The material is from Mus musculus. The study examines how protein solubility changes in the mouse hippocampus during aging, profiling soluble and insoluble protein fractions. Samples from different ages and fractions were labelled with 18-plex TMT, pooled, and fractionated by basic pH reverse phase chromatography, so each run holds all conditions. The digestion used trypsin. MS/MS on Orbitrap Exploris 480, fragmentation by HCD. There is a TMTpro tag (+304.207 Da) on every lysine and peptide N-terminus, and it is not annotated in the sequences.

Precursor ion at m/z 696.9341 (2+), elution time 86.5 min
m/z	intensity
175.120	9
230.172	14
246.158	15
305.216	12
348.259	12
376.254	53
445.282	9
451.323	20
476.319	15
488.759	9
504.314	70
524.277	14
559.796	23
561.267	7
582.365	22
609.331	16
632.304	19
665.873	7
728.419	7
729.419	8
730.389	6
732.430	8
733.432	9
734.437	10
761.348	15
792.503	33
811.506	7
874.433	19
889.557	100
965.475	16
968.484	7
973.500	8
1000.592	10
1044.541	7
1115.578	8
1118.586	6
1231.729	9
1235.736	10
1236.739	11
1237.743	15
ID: AQPPLMK, 98%
Modifications: only the fixed ones; Bonds covered: 5 of 6; Species: Mus musculus; Order not shown by the fragments: P4-L5
Annotation:
whole tag: 305.22
a(1): 348.26
b(1): 376.25
y(5)^2+: 445.28
y(1): 451.32
a(2): 476.32
b(2): 504.31
y(2): 582.37
y(4): 792.50
b(5): 811.51
y(5): 889.56
y(6)-NH3: 1000.59